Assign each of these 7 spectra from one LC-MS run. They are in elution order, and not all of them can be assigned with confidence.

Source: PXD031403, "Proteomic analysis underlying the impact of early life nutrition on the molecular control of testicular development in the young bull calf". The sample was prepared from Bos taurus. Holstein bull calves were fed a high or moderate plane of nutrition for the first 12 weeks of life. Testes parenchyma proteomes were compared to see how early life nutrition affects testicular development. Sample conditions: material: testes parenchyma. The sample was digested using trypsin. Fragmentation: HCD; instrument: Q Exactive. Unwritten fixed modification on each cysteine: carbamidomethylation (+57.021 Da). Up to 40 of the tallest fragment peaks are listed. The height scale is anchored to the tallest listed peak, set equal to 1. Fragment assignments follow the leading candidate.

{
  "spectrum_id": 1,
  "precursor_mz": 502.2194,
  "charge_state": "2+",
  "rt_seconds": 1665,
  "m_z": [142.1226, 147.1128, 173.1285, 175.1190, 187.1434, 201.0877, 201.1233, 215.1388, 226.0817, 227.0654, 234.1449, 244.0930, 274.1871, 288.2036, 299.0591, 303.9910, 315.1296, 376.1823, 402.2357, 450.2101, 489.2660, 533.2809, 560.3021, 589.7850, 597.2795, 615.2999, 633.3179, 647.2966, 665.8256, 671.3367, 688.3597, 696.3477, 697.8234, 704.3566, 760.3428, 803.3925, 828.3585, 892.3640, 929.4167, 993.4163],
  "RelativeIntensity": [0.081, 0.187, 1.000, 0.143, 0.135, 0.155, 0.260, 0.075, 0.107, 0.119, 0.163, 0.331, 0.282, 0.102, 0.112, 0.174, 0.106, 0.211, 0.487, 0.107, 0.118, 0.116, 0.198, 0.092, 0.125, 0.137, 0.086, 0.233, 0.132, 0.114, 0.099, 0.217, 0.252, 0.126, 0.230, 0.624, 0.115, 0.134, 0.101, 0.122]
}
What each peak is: 175.1190 (y1 +R), 450.2101 (y3 +M[Oxidation]Q), 597.2795 (y4 +F), 760.3428 (y5 +Y), 244.0930 (b2 +DQ), 533.2809 (y4-CH4SO), 696.3477 (y5-CH4SO), 226.0817 (b2-H2O), 227.0654 (b2-NH3)
Match: DQYFM[Oxidation]QR
Confidence: 99%
Further peaks fit a co-eluting peptide: SLDQAINDK/2 at m/z 502.26, with 147.1128 (y1), 201.1233 (b2), 376.1823 (y3), 489.2660 (y4), 560.3021 (y5), 688.3597 (y6), 803.3925 (y7)

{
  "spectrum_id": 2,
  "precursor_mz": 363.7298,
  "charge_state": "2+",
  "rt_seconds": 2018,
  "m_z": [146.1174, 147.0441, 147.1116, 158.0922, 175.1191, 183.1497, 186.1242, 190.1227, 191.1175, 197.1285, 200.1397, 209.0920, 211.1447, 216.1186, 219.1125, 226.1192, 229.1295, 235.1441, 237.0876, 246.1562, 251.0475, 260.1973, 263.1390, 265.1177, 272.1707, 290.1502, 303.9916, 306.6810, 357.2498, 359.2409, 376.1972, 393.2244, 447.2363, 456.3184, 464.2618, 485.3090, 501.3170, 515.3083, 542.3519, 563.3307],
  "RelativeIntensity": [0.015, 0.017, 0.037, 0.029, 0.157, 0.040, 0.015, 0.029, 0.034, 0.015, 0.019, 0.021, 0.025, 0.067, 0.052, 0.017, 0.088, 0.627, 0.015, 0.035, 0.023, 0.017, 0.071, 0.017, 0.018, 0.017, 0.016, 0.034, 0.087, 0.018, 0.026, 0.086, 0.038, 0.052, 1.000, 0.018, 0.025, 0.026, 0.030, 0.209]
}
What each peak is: 147.1116 (y1 +K), 260.1973 (y2 +L), 357.2498 (y3 +P), 456.3184 (y4 +V)
Match: NGVVPLK
Confidence: 75%
Close rivals: AAQVPLK (10%)

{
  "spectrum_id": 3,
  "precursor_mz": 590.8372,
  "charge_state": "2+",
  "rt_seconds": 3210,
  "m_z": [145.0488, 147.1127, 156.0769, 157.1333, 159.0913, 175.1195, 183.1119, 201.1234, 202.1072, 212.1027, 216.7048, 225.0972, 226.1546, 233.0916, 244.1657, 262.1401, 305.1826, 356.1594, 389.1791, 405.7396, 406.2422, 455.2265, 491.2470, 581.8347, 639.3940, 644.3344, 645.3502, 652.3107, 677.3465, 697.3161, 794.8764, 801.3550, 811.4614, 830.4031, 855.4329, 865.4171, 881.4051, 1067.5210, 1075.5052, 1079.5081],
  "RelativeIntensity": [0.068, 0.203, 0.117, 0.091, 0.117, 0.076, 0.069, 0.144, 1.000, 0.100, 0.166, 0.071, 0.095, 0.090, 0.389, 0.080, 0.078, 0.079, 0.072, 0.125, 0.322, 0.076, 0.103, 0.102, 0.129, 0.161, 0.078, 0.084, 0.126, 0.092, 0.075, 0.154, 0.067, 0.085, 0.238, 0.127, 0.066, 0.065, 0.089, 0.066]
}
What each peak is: 175.1195 (y1 +R), 639.3940 (y5), 201.1234 (a2), 581.8347 (precursor-H2O 2+)
Match: EVEAIHTILR
Confidence: 60%
Close rivals: other (40%)

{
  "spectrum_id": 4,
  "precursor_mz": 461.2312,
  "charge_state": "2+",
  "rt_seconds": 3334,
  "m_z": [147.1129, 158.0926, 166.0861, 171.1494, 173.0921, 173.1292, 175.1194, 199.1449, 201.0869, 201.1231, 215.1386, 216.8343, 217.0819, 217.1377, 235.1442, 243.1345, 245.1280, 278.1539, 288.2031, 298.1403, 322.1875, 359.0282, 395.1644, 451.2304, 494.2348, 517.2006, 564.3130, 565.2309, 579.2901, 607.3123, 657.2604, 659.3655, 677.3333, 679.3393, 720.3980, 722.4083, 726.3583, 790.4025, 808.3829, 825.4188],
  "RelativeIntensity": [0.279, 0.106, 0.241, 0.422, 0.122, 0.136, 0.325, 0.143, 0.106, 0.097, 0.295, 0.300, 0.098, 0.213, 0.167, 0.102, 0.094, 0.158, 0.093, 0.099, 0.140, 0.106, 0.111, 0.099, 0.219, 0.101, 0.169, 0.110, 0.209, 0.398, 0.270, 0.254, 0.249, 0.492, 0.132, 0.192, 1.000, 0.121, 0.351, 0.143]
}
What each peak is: 175.1194 (y1 +R), 288.2031 (y2 +L), 677.3333 (y5 +MEE), 790.4025 (y6 +L), 245.1280 (b2 +ML), 158.0926 (y1-NH3), 217.1377 (a2)
Match: MLMEELR
Confidence: 90%

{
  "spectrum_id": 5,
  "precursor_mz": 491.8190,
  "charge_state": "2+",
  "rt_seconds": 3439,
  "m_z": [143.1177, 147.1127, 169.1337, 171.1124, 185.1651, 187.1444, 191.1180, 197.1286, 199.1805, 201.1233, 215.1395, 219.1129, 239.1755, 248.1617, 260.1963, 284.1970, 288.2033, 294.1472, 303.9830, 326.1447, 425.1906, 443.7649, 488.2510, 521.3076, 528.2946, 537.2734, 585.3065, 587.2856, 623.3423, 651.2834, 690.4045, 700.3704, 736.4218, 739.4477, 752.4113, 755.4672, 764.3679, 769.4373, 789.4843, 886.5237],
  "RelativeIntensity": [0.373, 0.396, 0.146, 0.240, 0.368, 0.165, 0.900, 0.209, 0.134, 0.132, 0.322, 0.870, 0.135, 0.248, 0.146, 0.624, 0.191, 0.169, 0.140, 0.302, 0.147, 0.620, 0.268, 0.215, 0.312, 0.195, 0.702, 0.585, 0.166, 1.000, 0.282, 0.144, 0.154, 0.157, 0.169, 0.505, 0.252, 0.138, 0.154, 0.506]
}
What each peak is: 147.1127 (y1 +K), 260.1963 (y2 +L), 755.4672 (y7), 528.2946 (y5-NH3)
Match: KVPLGLDLK
Confidence: 90%

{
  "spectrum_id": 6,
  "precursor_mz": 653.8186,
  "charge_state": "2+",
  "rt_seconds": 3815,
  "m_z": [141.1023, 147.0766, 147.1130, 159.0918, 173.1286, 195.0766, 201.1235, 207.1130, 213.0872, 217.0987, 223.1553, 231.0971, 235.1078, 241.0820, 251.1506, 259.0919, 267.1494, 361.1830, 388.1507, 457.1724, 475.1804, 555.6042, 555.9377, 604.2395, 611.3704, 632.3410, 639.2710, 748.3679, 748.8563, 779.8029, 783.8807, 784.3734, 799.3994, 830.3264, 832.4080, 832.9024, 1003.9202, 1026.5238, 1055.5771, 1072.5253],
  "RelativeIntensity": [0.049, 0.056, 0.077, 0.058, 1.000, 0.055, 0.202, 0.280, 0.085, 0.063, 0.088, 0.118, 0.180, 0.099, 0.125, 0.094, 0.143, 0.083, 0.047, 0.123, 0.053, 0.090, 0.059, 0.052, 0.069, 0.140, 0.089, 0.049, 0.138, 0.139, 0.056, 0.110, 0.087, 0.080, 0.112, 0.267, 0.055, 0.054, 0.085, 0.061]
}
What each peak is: 799.3994 (y7), 1072.5253 (y10 +SSV), 235.1078 (b2 +SF), 217.0987 (b2-H2O), 207.1130 (a2)
Match: SFSSVSLQLSHD
Confidence: 60%
Close rivals: other (40%)

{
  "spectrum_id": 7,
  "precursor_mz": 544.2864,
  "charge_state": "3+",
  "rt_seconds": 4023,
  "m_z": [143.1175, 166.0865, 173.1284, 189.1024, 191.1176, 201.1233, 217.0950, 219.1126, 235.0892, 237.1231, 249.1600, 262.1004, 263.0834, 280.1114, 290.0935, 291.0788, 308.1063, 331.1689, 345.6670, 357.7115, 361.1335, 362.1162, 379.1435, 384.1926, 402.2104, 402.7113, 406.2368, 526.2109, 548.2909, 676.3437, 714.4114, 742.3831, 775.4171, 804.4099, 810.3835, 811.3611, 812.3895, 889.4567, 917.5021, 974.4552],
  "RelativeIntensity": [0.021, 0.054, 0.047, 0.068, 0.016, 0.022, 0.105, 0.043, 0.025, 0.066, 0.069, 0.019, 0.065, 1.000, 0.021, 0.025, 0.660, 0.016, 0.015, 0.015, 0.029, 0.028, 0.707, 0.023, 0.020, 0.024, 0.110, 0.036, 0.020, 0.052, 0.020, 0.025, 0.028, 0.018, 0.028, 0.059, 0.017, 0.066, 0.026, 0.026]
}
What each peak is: 742.3831 (y7), 889.4567 (b8), 143.1175 (a2)
Match: VAVLDYVEPSPQGTR
Confidence: 60%
Close rivals: other (40%)